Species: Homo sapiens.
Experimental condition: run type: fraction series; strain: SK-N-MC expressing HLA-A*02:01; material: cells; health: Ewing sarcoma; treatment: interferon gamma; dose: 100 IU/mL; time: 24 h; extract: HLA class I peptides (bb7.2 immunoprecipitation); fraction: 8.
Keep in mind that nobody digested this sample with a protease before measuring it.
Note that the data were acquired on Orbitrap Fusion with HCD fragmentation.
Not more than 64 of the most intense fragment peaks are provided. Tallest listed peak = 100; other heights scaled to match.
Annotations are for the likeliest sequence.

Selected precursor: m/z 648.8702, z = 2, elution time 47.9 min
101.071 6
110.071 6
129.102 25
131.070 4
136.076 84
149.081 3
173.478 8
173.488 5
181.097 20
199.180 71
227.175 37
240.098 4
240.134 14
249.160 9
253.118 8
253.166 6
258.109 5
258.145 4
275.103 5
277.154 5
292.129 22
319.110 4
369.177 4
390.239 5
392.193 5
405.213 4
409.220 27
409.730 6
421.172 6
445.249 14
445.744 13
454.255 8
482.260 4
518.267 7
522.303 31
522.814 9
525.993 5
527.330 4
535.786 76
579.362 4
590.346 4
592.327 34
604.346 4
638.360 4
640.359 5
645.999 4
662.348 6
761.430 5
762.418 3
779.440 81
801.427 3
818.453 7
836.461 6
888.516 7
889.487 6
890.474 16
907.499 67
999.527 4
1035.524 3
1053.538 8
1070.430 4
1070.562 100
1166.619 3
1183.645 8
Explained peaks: 253.118 y2+; 409.220 y3+; 522.303 y4+; 779.440 y6+; 907.499 y7+; 454.255 y7++; 1070.562 y8+; 535.786 y8++; 1183.645 y9+; 592.327 y9++; 227.175 b2+; 390.239 b3+; 888.516 b7+; 522.814 b8++; 604.346 b9++; 392.193 y3-NH3+; 761.430 y6-H2O+; 762.418 y6-NH3+; 889.487 y7-H2O+; 890.474 y7-NH3+; 445.249 y7-H2O++; 445.744 y7-NH3++; 1053.538 y8-NH3+; 1166.619 y9-NH3+; 199.180 a2+; 640.359 prec-NH3++; 240.098 internal QE-H2O; 240.134 internal EK-H2O; 249.160 internal LY-CO; 258.109 internal QE; 258.145 internal EK; 277.154 internal LY; 292.129 internal YQ; 405.213 internal LYQ; 421.172 internal YQE; 527.330 internal EKIR; 101.071 immonium Q; 136.076 immonium Y
Best candidate: LLYQEKIRYA
Certainty: secure, 99%
Elemental formula: C61H97N15O16
Theoretical neutral mass: 1295.7238 Da
Error: +1.6 ppm
Cleavages seen: 8 of 9
Protein: ATP-dependent RNA helicase DHX29 (DHX29, Q7Z478)
Location: 1271-1280
Neutral mass: 1295.726 Da
Order taken from the database: E5-K6